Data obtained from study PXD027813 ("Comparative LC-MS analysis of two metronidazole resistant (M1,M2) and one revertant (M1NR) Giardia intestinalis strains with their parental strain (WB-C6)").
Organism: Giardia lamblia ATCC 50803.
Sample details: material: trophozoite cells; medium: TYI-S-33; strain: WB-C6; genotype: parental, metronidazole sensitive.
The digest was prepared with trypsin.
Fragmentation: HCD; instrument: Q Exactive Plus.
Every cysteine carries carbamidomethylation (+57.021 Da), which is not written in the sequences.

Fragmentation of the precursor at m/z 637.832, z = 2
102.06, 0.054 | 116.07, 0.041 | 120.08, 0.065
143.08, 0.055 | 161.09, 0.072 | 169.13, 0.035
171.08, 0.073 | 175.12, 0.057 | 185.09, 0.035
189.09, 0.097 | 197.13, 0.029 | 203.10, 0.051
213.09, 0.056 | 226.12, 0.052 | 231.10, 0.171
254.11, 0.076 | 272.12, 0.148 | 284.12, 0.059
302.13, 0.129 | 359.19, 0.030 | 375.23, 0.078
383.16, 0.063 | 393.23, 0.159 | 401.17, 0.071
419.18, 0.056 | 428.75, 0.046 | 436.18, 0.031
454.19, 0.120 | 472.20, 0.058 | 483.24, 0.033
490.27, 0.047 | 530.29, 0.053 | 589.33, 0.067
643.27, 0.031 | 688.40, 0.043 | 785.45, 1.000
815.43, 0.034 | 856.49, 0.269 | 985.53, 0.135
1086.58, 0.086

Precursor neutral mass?
Taking the proton mass 1.00728 off the m/z and then multiplying by 2 gives 1273.649 Da.

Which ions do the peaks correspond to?
175.12 y1 +R, 375.23 y3 +VT, 589.33 y5 +VD, 688.40 y6 +V, 785.45 y7 +P, 393.23 y7++, 856.49 y8 +A, 428.75 y8++, 985.53 y9 +E, 1086.58 y10 +T, 189.09 b2 +ST, 419.18 b4 +TE, 171.08 b2-H2O, 272.12 b3-H2O, 401.17 b4-H2O, 472.20 b5-H2O, 161.09 a2, 169.13 internal PV-CO, 185.09 internal TT-H2O, 197.13 internal PV, 203.10 internal TT, 213.09 internal TE-H2O, 231.10 internal TE, 284.12 internal TEA-H2O, 302.13 internal TEA, 102.06 imm E

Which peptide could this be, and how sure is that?
* STTEAPVVDVTR - 0.99

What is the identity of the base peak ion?
What appears at m/z 785.45 is y7, namely the last 7 residues (PVVDVTR), charge 1+.

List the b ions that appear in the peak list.
b2 and b4.